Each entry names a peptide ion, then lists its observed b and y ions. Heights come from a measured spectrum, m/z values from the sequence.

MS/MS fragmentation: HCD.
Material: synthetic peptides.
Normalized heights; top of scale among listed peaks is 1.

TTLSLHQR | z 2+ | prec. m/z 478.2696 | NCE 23
- 175.12 (0.06) <y1>
- 203.10 (0.45) <b2>
- 277.16 (0.01) <y4^2>
- 303.18 (0.19) <y2>
- 316.19 (0.04) <b3>
- 320.68 (0.08) <y5^2>
- 377.22 (1.00) <y6^2>
- 403.22 (0.08) <b4>
- 427.75 (0.36) <y7^2>
- 440.24 (0.43) <y3>
- 516.30 (0.02) <b5>
- 553.32 (0.24) <y4>
- 640.35 (0.88) <y5>
- 653.36 (0.10) <b6>
- 753.44 (0.78) <y6>
- 854.48 (0.04) <y7>

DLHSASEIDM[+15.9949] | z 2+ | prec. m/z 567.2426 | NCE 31
- 166.05 (0.87) <y1>
- 229.12 (0.05) <b2>
- 281.08 (1.00) <y2>
- 366.18 (0.28) <b3>
- 394.16 (0.06) <y3>
- 453.21 (0.14) <b4>
- 484.72 (0.01) <b9^2>
- 524.25 (0.20) <b5>
- 611.28 (0.14) <b6>
- 740.32 (0.58) <b7>
- 853.41 (0.24) <b8>
- 968.43 (0.33) <b9>

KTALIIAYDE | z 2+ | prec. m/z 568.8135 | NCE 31
- 148.06 (0.49) <y1>
- 230.15 (0.03) <b2>
- 263.09 (1.00) <y2>
- 301.19 (0.03) <b3>
- 320.72 (0.02) <b6^2>
- 356.24 (0.04) <b7^2>
- 414.27 (0.14) <b4>
- 426.15 (0.21) <y3>
- 497.19 (0.09) <y4>
- 527.36 (0.46) <b5>
- 610.27 (0.08) <y5>
- 640.44 (0.42) <b6>
- 711.48 (0.47) <b7>
- 723.36 (0.01) <y6>
- 874.54 (0.19) <b8>
- 989.57 (0.17) <b9>

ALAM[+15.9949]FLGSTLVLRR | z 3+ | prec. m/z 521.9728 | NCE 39
- 175.12 (0.46) <y1>
- 185.13 (0.45) <b2>
- 256.17 (0.15) <b3>
- 331.22 (0.01) <y2>
- 379.26 (0.03) <y6^2>
- 403.20 (0.03) <b4>
- 422.77 (0.05) <y7^2>
- 444.30 (0.03) <y3>
- 451.28 (0.40) <y8^2>
- 507.82 (0.50) <y9^2>
- 543.37 (0.03) <y4>
- 581.36 (1.00) <y10^2>
- 654.88 (0.19) <y11^2>
- 690.40 (0.28) <y12^2>
- 844.54 (0.01) <y7>
- 901.56 (0.09) <y8>
- 1014.64 (0.03) <y9>

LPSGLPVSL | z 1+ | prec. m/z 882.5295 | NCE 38
- 132.10 (0.02) <y1>
- 211.14 (0.16) <b2>
- 219.13 (0.21) <y2>
- 298.18 (0.04) <b3>
- 318.20 (0.04) <y3>
- 355.20 (1.00) <b4>
- 415.26 (0.29) <y4>
- 468.28 (0.13) <b5>
- 528.34 (0.01) <y5>
- 565.33 (0.02) <b6>
- 769.45 (0.02) <y8>

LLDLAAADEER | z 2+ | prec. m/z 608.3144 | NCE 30
- 175.12 (0.07) <y1>
- 227.18 (0.30) <b2>
- 304.16 (0.09) <y2>
- 342.20 (0.77) <b3>
- 433.20 (0.12) <y3>
- 455.29 (0.05) <b4>
- 526.32 (0.06) <b5>
- 548.23 (0.14) <y4>
- 551.77 (0.05) <y10^2>
- 597.36 (0.01) <b6>
- 619.27 (0.31) <y5>
- 690.31 (0.80) <y6>
- 761.34 (0.85) <y7>
- 874.43 (0.30) <y8>
- 989.45 (1.00) <y9>
- 1102.54 (0.10) <y10>

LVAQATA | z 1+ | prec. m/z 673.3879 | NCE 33
- 191.10 (0.17) <y2>
- 213.16 (1.00) <b2>
- 262.14 (0.15) <y3>
- 284.20 (0.49) <b3>
- 390.20 (0.11) <y4>
- 412.26 (0.33) <b4>
- 483.29 (0.30) <b5>

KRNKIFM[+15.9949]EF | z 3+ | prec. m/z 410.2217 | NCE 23
- 166.09 (0.33) <y1>
- 295.13 (0.01) <y2>
- 320.72 (0.03) <b5^2>
- 394.25 (0.04) <b6^2>
- 442.16 (0.01) <y3>
- 467.77 (0.21) <b7^2>
- 532.29 (1.00) <b8^2>

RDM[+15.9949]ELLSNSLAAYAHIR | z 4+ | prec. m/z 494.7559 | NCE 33
- 175.12 (0.15) <y1>
- 210.09 (0.04) <b3^2>
- 213.13 (0.04) <y3^2>
- 248.65 (0.01) <y4^2>
- 272.14 (0.02) <b2>
- 274.61 (0.10) <b4^2>
- 288.20 (0.09) <y2>
- 330.18 (0.07) <y5^2>
- 331.15 (0.04) <b5^2>
- 365.70 (0.13) <y6^2>
- 401.22 (0.19) <y7^2>
- 419.17 (0.15) <b3>
- 425.26 (0.14) <y3>
- 431.21 (0.03) <b7^2>
- 457.76 (0.07) <y8^2>
- 496.30 (0.26) <y4>
- 501.28 (0.10) <y9^2>
- 548.21 (1.00) <b4>
- 558.30 (0.05) <y10^2>
- 601.82 (0.10) <y11^2>
- 607.31 (0.02) <y16^3>
- 658.36 (0.06) <y12^2>
- 659.36 (0.35) <y5>
- 661.30 (0.63) <b5>
- 730.40 (0.47) <y6>
- 774.38 (0.16) <b6>
- 776.38 (0.02) <b14^2>
- 801.44 (0.64) <y7>
- 914.52 (0.11) <y8>
- 1001.55 (0.08) <y9>
- 1115.60 (0.01) <y10>

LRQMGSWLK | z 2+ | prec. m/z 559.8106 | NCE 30
- 147.11 (0.64) <y1>
- 260.20 (0.31) <y2>
- 270.19 (0.05) <b2>
- 398.25 (0.02) <b3>
- 430.22 (0.12) <b7^2>
- 446.28 (0.07) <y3>
- 486.76 (0.02) <b8^2>
- 503.27 (0.01) <y8^2>
- 529.29 (0.06) <b4>
- 586.31 (0.07) <b5>
- 590.33 (0.05) <y5>
- 673.35 (0.37) <b6>
- 721.37 (0.04) <y6>
- 849.43 (0.08) <y7>
- 859.42 (1.00) <b7>
- 972.51 (0.76) <b8>

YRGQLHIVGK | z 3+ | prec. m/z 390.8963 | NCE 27
- 147.11 (0.09) <y1>
- 204.13 (0.23) <y2>
- 253.13 (0.02) <b4^2>
- 277.18 (0.12) <y5^2>
- 303.20 (0.19) <y3>
- 320.17 (0.01) <b2>
- 333.72 (0.02) <y6^2>
- 378.20 (1.00) <b6^2>
- 416.29 (0.22) <y4>
- 426.26 (0.02) <y8^2>
- 434.74 (0.29) <b7^2>
- 484.28 (0.09) <b8^2>
- 505.25 (0.16) <b4>
- 512.79 (0.09) <b9^2>
- 553.35 (0.06) <y5>
- 618.34 (0.25) <b5>
- 755.39 (0.13) <b6>

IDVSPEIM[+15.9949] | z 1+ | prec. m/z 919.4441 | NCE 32
- 166.05 (0.16) <y1>
- 229.12 (0.08) <b2>
- 279.14 (0.51) <y2>
- 328.19 (0.07) <b3>
- 408.18 (0.02) <y3>
- 415.22 (0.09) <b4>
- 505.23 (1.00) <y4>
- 512.27 (0.02) <b5>
- 592.26 (0.11) <y5>
- 641.31 (0.09) <b6>
- 754.40 (0.02) <b7>